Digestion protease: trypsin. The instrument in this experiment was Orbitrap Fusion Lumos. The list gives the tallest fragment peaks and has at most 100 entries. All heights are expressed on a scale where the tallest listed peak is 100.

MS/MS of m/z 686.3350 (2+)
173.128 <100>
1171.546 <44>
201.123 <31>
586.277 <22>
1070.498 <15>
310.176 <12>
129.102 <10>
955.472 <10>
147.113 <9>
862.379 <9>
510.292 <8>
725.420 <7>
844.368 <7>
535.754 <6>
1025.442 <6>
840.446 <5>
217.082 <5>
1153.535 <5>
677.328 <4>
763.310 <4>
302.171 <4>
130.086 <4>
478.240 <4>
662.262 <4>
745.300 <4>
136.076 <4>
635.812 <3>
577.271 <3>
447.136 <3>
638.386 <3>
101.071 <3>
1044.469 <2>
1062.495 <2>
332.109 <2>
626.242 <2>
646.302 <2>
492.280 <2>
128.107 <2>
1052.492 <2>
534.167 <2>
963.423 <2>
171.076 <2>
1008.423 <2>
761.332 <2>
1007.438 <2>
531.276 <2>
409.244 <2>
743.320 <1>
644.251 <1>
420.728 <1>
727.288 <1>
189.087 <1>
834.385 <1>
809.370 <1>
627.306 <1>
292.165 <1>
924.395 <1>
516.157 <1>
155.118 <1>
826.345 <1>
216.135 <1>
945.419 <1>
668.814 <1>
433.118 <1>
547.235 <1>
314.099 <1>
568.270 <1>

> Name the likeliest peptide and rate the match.
1. TVTDDDSKTVYK (confidence 99%)

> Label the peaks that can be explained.
129.102: y1-H2O
130.086: y1-NH3
136.076: immonium Y
147.113: y1
173.128: a2
189.087: int(TD-CO)
201.123: b2
216.135: int(SK)
217.082: int(TD)
292.165: y2-H2O
302.171: b3
310.176: y2
314.099: int(TDD-H2O)
332.109: int(TDD)
409.244: y3
420.728: y7++
433.118: int(DDDS)
447.136: int(TDDD)
478.240: y8++
492.280: y4-H2O
510.292: y4
535.754: y9++
577.271: y10-H2O++
586.277: y10++
635.812: y11++
638.386: y5
677.328: precursor-H2O++
725.420: y6
834.385: a8
840.446: y7
844.368: b8-H2O
862.379: b8
945.419: b9-H2O
955.472: y8
963.423: b9
1052.492: y9-H2O
1062.495: b10
1070.498: y9
1153.535: y10-H2O
1171.546: y10

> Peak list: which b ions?
b2, b3, b8, b9 and b10.

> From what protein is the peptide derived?
Uncharacterized protein (CTM46_08640, A0A2D3LLM4), residues 98 to 109 (shared; other genes: 9).